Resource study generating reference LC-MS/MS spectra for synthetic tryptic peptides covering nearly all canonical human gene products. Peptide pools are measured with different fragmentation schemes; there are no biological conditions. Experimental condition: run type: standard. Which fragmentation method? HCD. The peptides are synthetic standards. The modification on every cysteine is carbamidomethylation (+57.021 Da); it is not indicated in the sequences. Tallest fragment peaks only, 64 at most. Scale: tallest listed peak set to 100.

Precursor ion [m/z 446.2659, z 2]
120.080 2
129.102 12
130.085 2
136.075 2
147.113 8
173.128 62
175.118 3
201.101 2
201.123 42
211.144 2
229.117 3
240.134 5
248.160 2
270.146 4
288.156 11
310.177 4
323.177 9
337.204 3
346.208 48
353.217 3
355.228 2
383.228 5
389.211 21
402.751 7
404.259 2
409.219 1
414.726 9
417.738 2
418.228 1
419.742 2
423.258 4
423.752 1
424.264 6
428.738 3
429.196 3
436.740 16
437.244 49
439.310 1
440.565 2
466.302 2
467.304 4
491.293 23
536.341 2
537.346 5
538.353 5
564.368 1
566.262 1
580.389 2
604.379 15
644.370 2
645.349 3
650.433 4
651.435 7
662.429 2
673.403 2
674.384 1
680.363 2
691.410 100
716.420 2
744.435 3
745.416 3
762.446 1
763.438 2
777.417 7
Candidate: SLSISRTK [0.99]
Precursor error: -1.4 ppm
Intensity explained: 62%
Neutral mass: 890.517 Da
Annotation: 129.102 y1-H2O, 130.085 y1-NH3, 147.113 y1, 173.128 a2, 201.123 b2, 248.160 y2, 270.146 b3-H2O, 288.156 b3, 337.204 y6-H2O++, 346.208 y6++, 383.228 b4-H2O, 402.751 y7++, 404.259 y3, 491.293 y4, 604.379 y5, 644.370 b6, 673.403 y6-H2O, 674.384 y6-NH3, 691.410 y6, 745.416 b7